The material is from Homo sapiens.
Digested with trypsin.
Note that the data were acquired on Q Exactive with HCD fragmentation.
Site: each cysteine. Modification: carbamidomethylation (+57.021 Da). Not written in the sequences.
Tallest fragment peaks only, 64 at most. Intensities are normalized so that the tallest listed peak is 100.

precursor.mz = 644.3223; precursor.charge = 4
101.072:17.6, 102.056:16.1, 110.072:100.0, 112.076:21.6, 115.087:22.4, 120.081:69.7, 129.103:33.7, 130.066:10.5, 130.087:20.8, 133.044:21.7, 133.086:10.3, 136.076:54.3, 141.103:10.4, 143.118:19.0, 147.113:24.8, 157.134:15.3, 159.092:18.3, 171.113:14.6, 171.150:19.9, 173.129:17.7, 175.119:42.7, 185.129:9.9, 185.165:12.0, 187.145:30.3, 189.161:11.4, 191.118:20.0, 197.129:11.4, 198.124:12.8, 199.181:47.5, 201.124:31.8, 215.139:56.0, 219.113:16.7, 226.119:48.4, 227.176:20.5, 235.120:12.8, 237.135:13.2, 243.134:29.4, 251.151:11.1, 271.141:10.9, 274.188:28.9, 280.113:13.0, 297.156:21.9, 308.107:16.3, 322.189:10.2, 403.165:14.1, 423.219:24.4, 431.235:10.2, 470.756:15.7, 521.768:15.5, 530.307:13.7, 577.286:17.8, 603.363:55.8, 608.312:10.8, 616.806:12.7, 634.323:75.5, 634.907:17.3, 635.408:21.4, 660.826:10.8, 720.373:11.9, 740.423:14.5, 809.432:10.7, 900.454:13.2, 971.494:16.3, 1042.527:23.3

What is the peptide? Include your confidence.
IECFIK[GG]DSSLPQAACHPAIFR (prob. 99%)

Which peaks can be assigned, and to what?
| m/z | ion |
|---|---|
| 175.119 | y1+ |
| 322.189 | y2+ |
| 603.363 | y5+ |
| 740.423 | y6+ |
| 900.454 | y7+ |
| 971.494 | y8+ |
| 1042.527 | y9+ |
| 521.768 | y9++ |
| 634.323 | y11++ |
| 423.219 | y11+++ |
| 243.134 | b2+ |
| 403.165 | b3+ |
| 577.286 | y10-NH3++ |
| 215.139 | a2+ |
| 271.141 | internal QAA |
| 297.156 | internal PQA |
| 101.072 | immonium Q |
| 102.056 | immonium E |
| 110.072 | immonium H |
| 120.081 | immonium F |
| 133.044 | immonium C(cam) |

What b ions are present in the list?
b2 and b3.